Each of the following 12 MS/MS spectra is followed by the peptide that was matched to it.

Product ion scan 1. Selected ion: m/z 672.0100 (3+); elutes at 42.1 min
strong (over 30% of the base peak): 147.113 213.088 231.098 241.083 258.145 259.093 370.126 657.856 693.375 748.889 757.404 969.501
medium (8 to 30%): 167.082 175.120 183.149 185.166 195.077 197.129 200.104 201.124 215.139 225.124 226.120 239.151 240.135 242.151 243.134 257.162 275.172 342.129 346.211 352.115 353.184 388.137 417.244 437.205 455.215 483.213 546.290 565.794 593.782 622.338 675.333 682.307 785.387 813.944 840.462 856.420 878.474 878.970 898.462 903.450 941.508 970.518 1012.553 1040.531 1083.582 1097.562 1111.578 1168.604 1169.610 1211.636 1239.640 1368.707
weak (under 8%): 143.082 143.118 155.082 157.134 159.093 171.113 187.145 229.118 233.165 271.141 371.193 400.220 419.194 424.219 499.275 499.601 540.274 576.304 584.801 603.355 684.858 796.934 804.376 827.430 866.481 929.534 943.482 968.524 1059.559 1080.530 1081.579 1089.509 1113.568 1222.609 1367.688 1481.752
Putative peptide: EEELQAALARVEEEAAQK
Probability: 99%
Next best: -
PTMs: none | Protein: Myosin-9 (MYH9, P35579) | Taxon: Homo sapiens | Observed mass: 2013.008 Da | Order not shown by the fragments: A9-R10
Interpreted peaks:
y1	147.113
y2	275.172
y3	346.211
y4	417.244
y5	546.290
y6	675.333
y7	804.376
y8	903.450
y10^2	565.794
y11^2	622.338
y12^2	657.856
y13^2	693.375
y14^2	757.404
y15^2	813.944
y16^2	878.474
b2	259.093
b3	388.137
b10	1111.578
y2-18	257.162
y2-17	258.145
y4-17	400.220
y13-17	1368.707
y13-17^2	684.858
y14-17^2	748.889
b2-18	241.083
b3-18	370.126
b4-18	483.213
b6-18	682.307
a2	231.098
a10	1083.582
int(AA)	143.082
int(QA)	200.104
int(VE-28)	201.124
int(EL-28)	215.139
int(EL-18)	225.124
int(VE)	229.118
int(LQ)	242.151
int(EL)	243.134
int(QAA)	271.141
int(ELQ-18)	353.184
int(ELQ)	371.193
y16^2 isotope	878.970

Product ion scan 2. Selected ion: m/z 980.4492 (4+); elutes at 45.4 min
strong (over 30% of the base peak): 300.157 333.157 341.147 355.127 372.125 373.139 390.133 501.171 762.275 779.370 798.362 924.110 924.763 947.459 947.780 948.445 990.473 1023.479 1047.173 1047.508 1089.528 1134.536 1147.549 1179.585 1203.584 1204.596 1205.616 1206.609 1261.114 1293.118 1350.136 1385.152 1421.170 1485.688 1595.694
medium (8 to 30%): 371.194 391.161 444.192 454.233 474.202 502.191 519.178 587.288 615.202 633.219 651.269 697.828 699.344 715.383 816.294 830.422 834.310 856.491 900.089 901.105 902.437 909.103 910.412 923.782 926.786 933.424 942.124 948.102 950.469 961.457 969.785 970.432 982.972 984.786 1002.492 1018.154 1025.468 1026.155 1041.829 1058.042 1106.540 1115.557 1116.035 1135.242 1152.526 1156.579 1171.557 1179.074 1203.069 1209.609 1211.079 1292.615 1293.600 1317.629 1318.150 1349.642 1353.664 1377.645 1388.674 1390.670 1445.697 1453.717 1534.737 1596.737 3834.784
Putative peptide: EMEENFAVEAANYQDTIGRLQDEIQNMKEEM[Oxidation]AR
Probability: 98%
Next best: -
PTMs: oxidation on M31 | Protein: Vimentin (VIM, P08670) | Taxon: Homo sapiens | Observed mass: 3917.768 Da | Order not shown by the fragments: E1-E3, Q14-D15, T16-D22, E23-I24, Q25-N26, E29-R33
Interpreted peaks:
y5	651.269
y6	779.370
y7	910.412
y9	1152.526
y11^2	697.828
y18^2	1089.528
y20^2	1211.079
y21^2	1292.615
y22^2	1349.642
y22^3	900.089
y23^2	1385.152
y23^3	923.782
y24^3	947.459
y25^3	990.473
y26^2	1534.737
y26^3	1023.479
y27^3	1047.173
b3	390.133
b4	519.178
b5	633.219
y22-64^2	1317.629
b3-18	372.125
b4-18	501.171
b5-18	615.202
b6-18	762.275
b7-17	834.310
int(AVE)	300.157
int(NFA)	333.157
int(EEN-18)	355.127
int(EIQ)	371.194
int(EEN)	373.139
int(ENF)	391.161
y23^3 isotope	924.110
y27^3 isotope	1047.508
y21^2 isotope	1293.118
y22^2 isotope	1350.136

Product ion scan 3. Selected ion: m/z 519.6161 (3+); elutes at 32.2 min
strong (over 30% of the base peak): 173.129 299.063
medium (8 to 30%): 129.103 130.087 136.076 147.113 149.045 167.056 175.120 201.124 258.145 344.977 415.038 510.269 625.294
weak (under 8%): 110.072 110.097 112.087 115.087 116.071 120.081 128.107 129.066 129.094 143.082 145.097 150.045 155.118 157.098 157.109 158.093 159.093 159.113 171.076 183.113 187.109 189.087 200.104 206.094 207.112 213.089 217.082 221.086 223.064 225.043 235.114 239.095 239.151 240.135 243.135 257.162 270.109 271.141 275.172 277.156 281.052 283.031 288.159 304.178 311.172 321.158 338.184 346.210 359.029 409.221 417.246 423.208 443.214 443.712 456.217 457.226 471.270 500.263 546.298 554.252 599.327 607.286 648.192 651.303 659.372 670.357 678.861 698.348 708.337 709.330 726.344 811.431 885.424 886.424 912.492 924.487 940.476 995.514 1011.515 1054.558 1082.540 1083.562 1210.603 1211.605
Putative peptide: TVSPDRLELEAAQK
Probability: 99%
Next best: -
PTMs: none | Protein: Importin subunit beta-1 (KPNB1, Q14974) | Taxon: Homo sapiens | Observed mass: 1555.826 Da | Order not shown by the fragments: T1-V2, P4-E8, L9-E10
Interpreted peaks:
y1	147.113
y2	275.172
y3	346.210
y4	417.246
y6	659.372
y12^2	678.861
b2	201.124
b3	288.159
y1-18	129.103
y1-17	130.087
y2-18	257.162
y2-17	258.145
b2-18	183.113
a2	173.129
int(AAQ)	271.141
int(ELEA)	443.214
immonium R-17	112.087

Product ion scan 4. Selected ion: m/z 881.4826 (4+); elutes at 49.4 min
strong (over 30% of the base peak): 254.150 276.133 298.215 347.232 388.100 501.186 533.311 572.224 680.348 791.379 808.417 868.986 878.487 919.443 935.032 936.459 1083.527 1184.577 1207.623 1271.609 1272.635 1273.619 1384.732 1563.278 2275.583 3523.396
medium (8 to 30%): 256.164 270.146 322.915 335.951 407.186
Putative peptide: IIAPPERKYSVWIGGSILASLSTFQQM[Oxidation]WISK
Probability: 90%
Next best: -
PTMs: oxidation on M27 | Observed mass: 3521.901 Da | Order not shown by the fragments: I1-A3, P4-L21, I29-K31
Interpreted peaks:
y3	347.232
y4	533.311
y5	680.348
y6	808.417
y7	936.459
y8	1083.527
y9	1184.577
y10	1271.609
b3	298.215
y6-17	791.379
y7-17	919.443
y10-64	1207.623
b16-18^2	868.986
int(FQ)	276.133

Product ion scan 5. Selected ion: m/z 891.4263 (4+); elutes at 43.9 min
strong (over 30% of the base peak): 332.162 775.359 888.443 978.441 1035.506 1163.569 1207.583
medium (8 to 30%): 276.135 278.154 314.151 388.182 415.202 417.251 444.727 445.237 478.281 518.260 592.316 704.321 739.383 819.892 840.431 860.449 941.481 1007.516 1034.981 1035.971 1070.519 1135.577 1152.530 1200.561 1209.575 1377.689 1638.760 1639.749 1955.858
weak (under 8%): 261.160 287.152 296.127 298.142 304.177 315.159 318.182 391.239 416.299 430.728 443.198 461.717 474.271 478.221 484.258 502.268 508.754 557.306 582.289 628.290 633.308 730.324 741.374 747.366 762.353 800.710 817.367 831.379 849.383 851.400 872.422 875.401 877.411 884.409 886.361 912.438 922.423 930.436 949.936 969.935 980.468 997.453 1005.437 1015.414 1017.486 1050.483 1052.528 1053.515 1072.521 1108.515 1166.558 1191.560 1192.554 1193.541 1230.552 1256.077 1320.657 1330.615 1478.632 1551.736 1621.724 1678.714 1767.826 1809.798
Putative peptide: FRC[Propionamide]PEALFQPSFLGMESC[Propionamide]GIHETTFNSIMK
Probability: 99%
Next best: -
PTMs: propionamide on C3 and propionamide on C18 | Observed mass: 3561.676 Da | Order not shown by the fragments: F1-R2, P4-E5, P10-S11, N26-S27, M29-K30
Interpreted peaks:
y2	278.154
y3	391.239
y5	592.316
y6	739.383
y7	840.431
y8	941.481
y9	1070.519
y10	1207.583
y11	1320.657
y12	1377.689
y13	1551.736
y14	1638.760
y14^2	819.892
y15	1767.826
y15^2	884.409
y16^2	949.936
y17	1955.858
y17^2	978.441
y18^2	1034.981
y19^2	1108.515
y21^2	1200.561
y21^3	800.710
b2	304.177
b3	478.221
b5	704.321
b6	775.359
b6^2	388.182
b7	888.443
b7^2	444.727
b8	1035.506
b8^2	518.260
b9	1163.569
b9^2	582.289
y15-18^2	875.401
y17-17^2	969.935
y21-18^2	1191.560
y22-17^2	1256.077
b2-17	287.152
a6	747.366
a7	860.449
a8	1007.516
a9	1135.577
int(LF)	261.160
int(FQ)	276.135
int(PEA)	298.142
int(PSF-18)	314.151
int(FLG)	318.182
int(PSF)	332.162
int(PSFLG)	502.268
int(PSFLGM)	633.308

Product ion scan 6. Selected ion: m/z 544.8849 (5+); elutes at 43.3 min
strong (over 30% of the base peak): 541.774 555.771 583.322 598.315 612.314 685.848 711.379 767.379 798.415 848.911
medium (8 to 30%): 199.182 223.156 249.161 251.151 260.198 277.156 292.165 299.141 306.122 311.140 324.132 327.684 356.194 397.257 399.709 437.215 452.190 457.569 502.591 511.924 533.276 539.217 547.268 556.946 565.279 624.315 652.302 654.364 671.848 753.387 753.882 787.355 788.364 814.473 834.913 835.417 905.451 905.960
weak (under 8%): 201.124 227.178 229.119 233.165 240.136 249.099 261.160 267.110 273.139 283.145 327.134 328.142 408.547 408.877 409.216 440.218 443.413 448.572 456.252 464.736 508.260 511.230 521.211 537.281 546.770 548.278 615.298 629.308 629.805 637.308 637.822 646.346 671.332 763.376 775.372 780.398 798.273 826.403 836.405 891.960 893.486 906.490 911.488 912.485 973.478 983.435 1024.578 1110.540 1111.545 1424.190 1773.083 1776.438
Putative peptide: [Gln->pyro-Glu]-QAKEERTFHIFYYLLSGAGEHLK
Probability: 99%
Next best: -
PTMs: cyclisation to pyroglutamate on the N-terminus | Protein: Myosin-9 (MYH9, P35579) | Taxon: Homo sapiens | Observed mass: 2719.388 Da | Order not shown by the fragments: Q1-E4, E5-T7, G19-E20, L22-K23
Interpreted peaks:
y2	260.198
y3	397.257
y5	583.322
y5^2	292.165
y6	654.364
y6^2	327.684
y7	711.379
y7^2	356.194
y8	798.415
y8^2	399.709
y9	911.488
y9^2	456.252
y10	1024.578
b4	440.218
b7	826.403
b8	973.478
b9	1110.540
b9^2	555.771
b10^2	612.314
b10^3	408.547
b11^2	685.848
b11^3	457.569
b12^2	767.379
b12^3	511.924
b13^2	848.911
b14^2	905.451
b20^3	775.372
y8-18	780.398
y9-18	893.486
b9-18^2	546.770
int(LL-28)	199.182
int(LS)	201.124
int(HI-28)	223.156
int(LL)	227.178
int(IF-28)	233.165
int(EH-18)	249.099
int(YL-28)	249.161
int(HI)	251.151
int(IF)	261.160
int(EH)	267.110
int(YL)	277.156
int(FY-28)	283.145
int(YY-28)	299.141
int(GEH-18)	306.122
int(FY)	311.140
int(GEH)	324.132
int(YY)	327.134
int(GEHL)	437.215
b14^2 isotope	905.960
y9 isotope	912.485
b9 isotope	1111.545

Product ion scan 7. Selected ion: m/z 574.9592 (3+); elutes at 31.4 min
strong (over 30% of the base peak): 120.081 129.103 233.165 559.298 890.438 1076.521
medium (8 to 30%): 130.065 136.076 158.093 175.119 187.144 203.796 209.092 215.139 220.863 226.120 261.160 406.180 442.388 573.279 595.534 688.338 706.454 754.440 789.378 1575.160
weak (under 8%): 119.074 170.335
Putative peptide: IFGSNKWTTEQQQR
Probability: 99%
Next best: -
PTMs: none | Protein: ADP-ribosylation factor-like protein 6-interacting protein 1 (ARL6IP1, Q15041) | Taxon: Homo sapiens | Observed mass: 1721.856 Da | Order not shown by the fragments: I1-F2, G3-K6
Interpreted peaks:
y1	175.119
y4	559.298
y5	688.338
y6	789.378
y7	890.438
y8	1076.521
b2	261.160
y1-17	158.093
a2	233.165
immonium F	120.081

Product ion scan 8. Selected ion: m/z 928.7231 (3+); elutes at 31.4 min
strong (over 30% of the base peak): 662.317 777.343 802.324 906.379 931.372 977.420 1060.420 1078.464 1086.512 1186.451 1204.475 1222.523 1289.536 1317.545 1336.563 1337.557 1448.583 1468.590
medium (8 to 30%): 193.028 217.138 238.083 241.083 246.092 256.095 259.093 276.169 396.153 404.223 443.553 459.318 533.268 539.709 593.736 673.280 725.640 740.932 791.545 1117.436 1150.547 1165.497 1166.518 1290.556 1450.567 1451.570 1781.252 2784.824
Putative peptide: REEEEEEEGSIMNGSTAEDEEQTR
Probability: 99%
Next best: -
PTMs: none | Protein: Nexilin (NEXN, Q0ZGT2) | Taxon: Homo sapiens | Observed mass: 2783.147 Da | Order not shown by the fragments: R1-E5, T23-R24
Interpreted peaks:
y2	276.169
y3	404.223
y4	533.268
y5	662.317
y6	777.343
y7	906.379
y8	977.420
y9	1078.464
y10	1165.497
y11	1222.523
y12	1336.563
b5	673.280
b6	802.324
b7	931.372
b8	1060.420
b9	1117.436
b10	1204.475
b11	1317.545
b12	1448.583
y13-17	1450.567
b10-18	1186.451
b10-18^2	593.736
int(EE-18)	241.083
int(MN)	246.092
int(EE)	259.093
y12 isotope	1337.557
y13-17 isotope	1451.570

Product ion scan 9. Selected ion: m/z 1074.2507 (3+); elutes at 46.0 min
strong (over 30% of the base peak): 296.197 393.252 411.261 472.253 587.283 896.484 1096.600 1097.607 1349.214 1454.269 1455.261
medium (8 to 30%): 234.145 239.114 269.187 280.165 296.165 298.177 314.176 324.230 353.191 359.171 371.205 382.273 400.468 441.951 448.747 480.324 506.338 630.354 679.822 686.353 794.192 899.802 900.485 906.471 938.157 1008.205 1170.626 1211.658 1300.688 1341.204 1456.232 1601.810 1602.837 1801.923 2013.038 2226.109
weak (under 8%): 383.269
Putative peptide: ISLPLPNFSSLNLRETNLDSLPLVDTHSK
Probability: 90%
Next best: -
PTMs: none | Protein: Vimentin (VIM, P08670) | Taxon: Homo sapiens | Observed mass: 3219.730 Da | Order not shown by the fragments: I1-L3, N7-D19, S20-L21, S28-K29
Interpreted peaks:
y2	234.145
y3	371.205
y4	472.253
y5	587.283
y6	686.353
y8	896.484
y8^2	448.747
y10	1096.600
y23^2	1300.688
y24^2	1349.214
y26^2	1454.269
b4	411.261
b22^2	1211.658
y3-18	353.191
b3-18	296.197
b4-18	393.252
b5-18	506.338
a4	383.269
int(TH)	239.114
int(SLP-18)	280.165
int(SLP)	298.177
int(LPL)	324.230
int(PNF)	359.171
y10 isotope	1097.607

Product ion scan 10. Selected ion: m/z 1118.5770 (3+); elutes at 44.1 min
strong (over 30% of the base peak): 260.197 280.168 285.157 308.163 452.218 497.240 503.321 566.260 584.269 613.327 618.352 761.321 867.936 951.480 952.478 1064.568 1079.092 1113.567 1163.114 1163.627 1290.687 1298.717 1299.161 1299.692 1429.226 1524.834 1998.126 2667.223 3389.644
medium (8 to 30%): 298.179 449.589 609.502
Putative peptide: [Gln->pyro-Glu]-QTIGNSC[Propionamide]GTIGLIHAVANNQDKLGFEDGSVLK
Probability: 90%
Next best: -
PTMs: cyclisation to pyroglutamate on the N-terminus and propionamide on C7 | Protein: Ubiquitin carboxyl-terminal hydrolase isozyme L1 (UCHL1, P09936) | Taxon: Homo sapiens | Observed mass: 3352.709 Da | Order not shown by the fragments: Q1-N5, C7-I10, G11-V16, A17-K22, G24-E26, G28-V30, L31-K32
Interpreted peaks:
y2	260.197
y5	503.321
y6	618.352
y9	951.480
y10	1064.568
y16^2	867.936
y22^2	1163.114
y27^2	1429.226
b5	497.240
b6	584.269
b3-18	308.163
b6-18	566.260
a3	298.179
int(IGN)	285.157
y9 isotope	952.478

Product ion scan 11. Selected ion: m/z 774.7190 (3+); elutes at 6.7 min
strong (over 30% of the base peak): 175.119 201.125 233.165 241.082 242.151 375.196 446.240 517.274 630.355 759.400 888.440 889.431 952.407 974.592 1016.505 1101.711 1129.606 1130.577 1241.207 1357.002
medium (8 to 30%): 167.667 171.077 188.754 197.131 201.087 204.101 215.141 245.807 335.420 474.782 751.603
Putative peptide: LKSM[Oxidation]EAEM[Oxidation]IQLQEELAAAER
Probability: 99%
Next best: -
PTMs: oxidation on M4 and oxidation on M8 | Protein: Myosin-9 (MYH9, P35579) | Taxon: Homo sapiens | Observed mass: 2321.135 Da | Order not shown by the fragments: L1-M8, I9-Q10, A18-E19
Interpreted peaks:
y1	175.119
y3	375.196
y4	446.240
y5	517.274
y6	630.355
y7	759.400
y8	888.440
y9	1016.505
y10	1129.606
b8	952.407
int(EA)	201.087
int(IQ)	242.151

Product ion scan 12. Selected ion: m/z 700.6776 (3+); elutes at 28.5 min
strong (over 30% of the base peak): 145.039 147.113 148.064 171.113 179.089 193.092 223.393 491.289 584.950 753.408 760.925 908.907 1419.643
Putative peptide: AVIHYRDDETM[Oxidation]YVESKK
Probability: 90%
Next best: -
PTMs: oxidation on M11 | Protein: Actin-related protein 2/3 complex subunit 2 (ARPC2, O15144) | Taxon: Homo sapiens | Observed mass: 2099.011 Da | Order not shown by the fragments: A1-V2, H4-M11, Y12-V13, E14-K16
Interpreted peaks:
y1	147.113
y4	491.289
y6	753.408
y14^2	908.907
b2	171.113

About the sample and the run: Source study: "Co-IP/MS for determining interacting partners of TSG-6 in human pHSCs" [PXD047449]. The sample material stems from Homo sapiens. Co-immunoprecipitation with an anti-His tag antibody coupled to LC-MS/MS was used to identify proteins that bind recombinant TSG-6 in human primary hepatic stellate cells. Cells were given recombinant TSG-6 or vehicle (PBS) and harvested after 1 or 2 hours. Recorded for this sample: material: primary hepatic stellate cells; treatment: recombinant His-tagged TSG-6; time: 2 h; extract: anti-His tag co-immunoprecipitation. Peptides were generated by digestion with trypsin. Tandem mass spectra were obtained on Orbitrap Fusion by means of HCD fragmentation.